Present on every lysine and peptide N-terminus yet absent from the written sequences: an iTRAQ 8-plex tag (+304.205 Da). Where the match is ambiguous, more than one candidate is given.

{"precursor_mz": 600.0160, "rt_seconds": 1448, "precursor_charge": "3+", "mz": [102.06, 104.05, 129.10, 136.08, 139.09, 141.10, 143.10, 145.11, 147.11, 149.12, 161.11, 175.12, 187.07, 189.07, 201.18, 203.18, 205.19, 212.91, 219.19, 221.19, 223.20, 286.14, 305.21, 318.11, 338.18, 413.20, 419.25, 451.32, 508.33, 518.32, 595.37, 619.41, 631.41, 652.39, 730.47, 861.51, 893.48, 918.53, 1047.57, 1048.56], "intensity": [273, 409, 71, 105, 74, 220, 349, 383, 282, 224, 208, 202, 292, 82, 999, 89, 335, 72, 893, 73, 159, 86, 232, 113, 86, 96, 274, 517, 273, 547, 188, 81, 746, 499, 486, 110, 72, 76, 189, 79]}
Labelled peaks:
451.32 → y1 +K
508.33 → y2 +G
595.37 → y3 +S
652.39 → y4 +G
419.25 → b1 +N
518.32 → b2 +V
631.41 → b3 +L
730.47 → b4 +V
861.51 → b5 +M
918.53 → b6 +G
1047.57 → b7 +E
187.07 → int. GE
189.07 → int. MG
286.14 → int. GEV
318.11 → int. MGE
102.06 → E immonium
104.05 → M immonium
305.21 → intact tag
Ranked matches:
1) NVLVMGEVGSGK [0.99]
Molecular formula: C64[13C]14H136N20[15N]2O23S | Monoisotopic mass: 1797.0280 Da | Error: -1.0 ppm | Bonds covered: 11 of 11 | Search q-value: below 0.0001 | Source protein: Dynein light intermediate chain (A0A3Q1H4S3) | Protein positions: 55-66 | Organism: Acanthochromis polyacanthus

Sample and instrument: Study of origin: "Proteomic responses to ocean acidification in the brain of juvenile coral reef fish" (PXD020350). The sample under study is from Acanthochromis polyacanthus. Recorded for this sample: material: whole brain; time: juvenile, 5 weeks old; extract: protein, tryptic peptides, SCX fractionated; mixed channels: control and elevated CO2 (short-term, long-term, inter-generational) for sensitive and tolerant parental phenotypes. Proteins were cut into peptides with trypsin. The measurements were made on Q Exactive HF.